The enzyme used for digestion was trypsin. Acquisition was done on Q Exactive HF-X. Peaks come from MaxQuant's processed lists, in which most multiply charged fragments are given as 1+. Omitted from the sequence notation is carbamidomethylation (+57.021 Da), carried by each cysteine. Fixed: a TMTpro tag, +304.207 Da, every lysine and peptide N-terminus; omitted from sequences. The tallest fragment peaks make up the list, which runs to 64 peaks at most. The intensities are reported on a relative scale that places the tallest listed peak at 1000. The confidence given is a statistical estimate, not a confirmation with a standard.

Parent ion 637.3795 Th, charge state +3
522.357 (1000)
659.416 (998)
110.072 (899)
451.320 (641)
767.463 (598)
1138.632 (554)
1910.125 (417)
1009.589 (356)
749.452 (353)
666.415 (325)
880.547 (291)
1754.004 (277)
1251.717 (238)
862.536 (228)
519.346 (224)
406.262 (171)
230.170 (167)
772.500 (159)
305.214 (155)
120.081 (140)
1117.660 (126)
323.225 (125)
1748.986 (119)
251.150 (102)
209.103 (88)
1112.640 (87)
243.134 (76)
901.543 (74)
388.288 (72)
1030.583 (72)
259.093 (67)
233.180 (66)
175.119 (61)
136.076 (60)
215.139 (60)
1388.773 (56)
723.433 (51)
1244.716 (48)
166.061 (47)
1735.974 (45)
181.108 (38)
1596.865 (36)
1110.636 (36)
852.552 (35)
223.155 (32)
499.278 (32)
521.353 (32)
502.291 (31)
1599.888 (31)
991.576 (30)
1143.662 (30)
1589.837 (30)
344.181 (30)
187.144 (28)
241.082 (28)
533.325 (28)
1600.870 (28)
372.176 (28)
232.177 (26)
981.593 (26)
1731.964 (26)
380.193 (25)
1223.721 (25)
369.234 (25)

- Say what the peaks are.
  * 522.357 = y2
* 659.416 = y3
* 110.072 = Imm-H
* 451.320 = y1
* 767.463 = b4
* 1138.632 = b7
* 1910.125 = parent
* 1009.589 = b6
* 749.452 = b4-18
* 666.415 = b3
* 880.547 = b5
* 1251.717 = b8
* 862.536 = b5-18
* 519.346 = b2
* 406.262 = b1
* 772.500 = y4
* 305.214 = tag ion
* 120.081 = Imm-F
* 251.150 = int LH
* 209.103 = int HA
* 243.134 = int LE
* 901.543 = y5
* 1030.583 = y6
* 259.093 = int EE
* 215.139 = int TL
* 1388.773 = b9
* 1244.716 = y8
* 181.108 = int HA-28
* 1110.636 = a7
* 852.552 = a5
* 223.155 = int LH-28
* 991.576 = b6-18
* 1143.662 = y7
* 344.181 = int TLE
* 187.144 = int TL-28
* 241.082 = int EE-18
* 372.176 = int LEE
* 981.593 = a6
* 380.193 = int ELH
* 1223.721 = a8

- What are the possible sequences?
    TLFTLEELHAK (99%)

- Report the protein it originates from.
  Unconventional myosin-Id (MYO1D, A0A9F2QXW4), residues 686 to 696.

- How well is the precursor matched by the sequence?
  The expected m/z is 637.3796, making the error -0.2 ppm.